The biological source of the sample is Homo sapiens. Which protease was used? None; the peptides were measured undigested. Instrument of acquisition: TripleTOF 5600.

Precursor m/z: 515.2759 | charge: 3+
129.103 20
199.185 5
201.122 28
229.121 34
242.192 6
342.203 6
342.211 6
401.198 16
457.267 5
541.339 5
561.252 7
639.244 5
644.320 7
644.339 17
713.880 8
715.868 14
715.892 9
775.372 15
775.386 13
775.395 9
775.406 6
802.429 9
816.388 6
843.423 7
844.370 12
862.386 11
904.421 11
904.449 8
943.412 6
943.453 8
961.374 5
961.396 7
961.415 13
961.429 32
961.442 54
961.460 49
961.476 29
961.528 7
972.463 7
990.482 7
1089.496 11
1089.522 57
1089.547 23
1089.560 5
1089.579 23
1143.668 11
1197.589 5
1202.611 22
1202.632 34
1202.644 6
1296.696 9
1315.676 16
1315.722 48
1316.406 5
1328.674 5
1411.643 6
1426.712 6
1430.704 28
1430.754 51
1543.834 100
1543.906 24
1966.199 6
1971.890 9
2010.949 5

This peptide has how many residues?
14 amino acid residues.

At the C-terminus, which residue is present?
V (valine).

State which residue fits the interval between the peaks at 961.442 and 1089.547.
Peak-to-peak difference 128.105; matches lysine (K), residue mass 128.095.

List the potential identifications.
LDIIKGEMSRPGEV
Certainty: 0.99

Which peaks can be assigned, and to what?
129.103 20 ?
199.185 5 ?
201.122 28 a2+
229.121 34 b2+
242.192 6 ?
342.203 6 b3+
342.211 6 ?
401.198 16 y4+
457.267 5 ?
541.339 5 ?
561.252 7 ?
639.244 5 ?
644.320 7 ?
644.339 17 y6+
713.880 8 b13++
715.868 14 y13++
715.892 9 ?
775.372 15 y7+
775.386 13 ?
775.395 9 ?
775.406 6 ?
802.429 9 ?
816.388 6 ?
843.423 7 ?
844.370 12 ?
862.386 11 ?
904.421 11 y8+
904.449 8 ?
943.412 6 y9-H2O+
943.453 8 ?
961.374 5 ?
961.396 7 ?
961.415 13 ?
961.429 32 ?
961.442 54 y9+
961.460 49 ?
961.476 29 ?
961.528 7 ?
972.463 7 ?
990.482 7 ?
1089.496 11 ?
1089.522 57 ?
1089.547 23 y10+
1089.560 5 ?
1089.579 23 ?
1143.668 11 ?
1197.589 5 ?
1202.611 22 y11+
1202.632 34 ?
1202.644 6 ?
1296.696 9 ?
1315.676 16 ?
1315.722 48 y12+
1316.406 5 ?
1328.674 5 ?
1411.643 6 ?
1426.712 6 b13+
1430.704 28 ?
1430.754 51 y13+
1543.834 100 parent+
1543.906 24 ?
1966.199 6 ?
1971.890 9 ?
2010.949 5 ?

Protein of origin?
Prosaposin (PSAP, P07602), residues 118 to 131.

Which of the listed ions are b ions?
b2, b3 and b13.

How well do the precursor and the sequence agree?
theoretical_mz=515.2765; error=-1.1 ppm.